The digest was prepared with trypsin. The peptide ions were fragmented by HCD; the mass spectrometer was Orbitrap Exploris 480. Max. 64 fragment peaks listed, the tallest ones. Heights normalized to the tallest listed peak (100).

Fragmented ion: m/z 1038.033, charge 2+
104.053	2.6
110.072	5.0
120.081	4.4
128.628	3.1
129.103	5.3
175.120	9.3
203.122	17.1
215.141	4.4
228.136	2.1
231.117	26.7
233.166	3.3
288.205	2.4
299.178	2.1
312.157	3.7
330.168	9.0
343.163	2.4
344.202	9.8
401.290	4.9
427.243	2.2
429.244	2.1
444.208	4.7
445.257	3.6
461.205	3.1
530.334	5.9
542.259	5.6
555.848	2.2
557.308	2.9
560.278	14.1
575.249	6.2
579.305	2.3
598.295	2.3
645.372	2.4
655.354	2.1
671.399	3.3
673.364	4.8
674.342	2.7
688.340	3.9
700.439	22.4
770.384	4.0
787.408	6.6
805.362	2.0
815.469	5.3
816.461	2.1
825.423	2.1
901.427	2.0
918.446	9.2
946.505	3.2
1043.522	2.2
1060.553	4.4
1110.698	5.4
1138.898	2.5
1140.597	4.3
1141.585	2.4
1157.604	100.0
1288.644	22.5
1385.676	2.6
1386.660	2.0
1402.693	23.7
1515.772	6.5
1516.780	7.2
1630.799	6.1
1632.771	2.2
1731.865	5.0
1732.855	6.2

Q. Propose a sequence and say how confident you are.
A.
- MVITDLNMPNMDGIELIR	very strong

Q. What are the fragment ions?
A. 175.120 -> y1, 288.205 -> y2, 401.290 -> y3, 530.334 -> y4, 700.439 -> y6, 815.469 -> y7, 946.505 -> y8, 1060.553 -> y9, 1157.604 -> y10, 579.305 -> y10++, 1288.644 -> y11, 1402.693 -> y12, 1515.772 -> y13, 1630.799 -> y14, 1731.865 -> y15, 231.117 -> b2, 344.202 -> b3, 560.278 -> b5, 673.364 -> b6, 787.408 -> b7, 918.446 -> b8, 1043.522 -> y9-NH3, 1385.676 -> y12-NH3, 427.243 -> b4-H2O, 655.354 -> b6-H2O, 770.384 -> b7-NH3, 901.427 -> b8-NH3, 203.122 -> a2, 645.372 -> a6, 215.141 -> internal IT, 228.136 -> internal LN, 312.157 -> internal ITD-H2O, 330.168 -> internal ITD, 343.163 -> internal DLN, 444.208 -> internal TDLN, 104.053 -> Imm-M, 1516.780 -> y13 isotope, 1732.855 -> y15 isotope

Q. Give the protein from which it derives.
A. Chemotaxis protein CheY (cheY-1, Q72BP1, Nitratidesulfovibrio vulgaris), residues 48 to 65.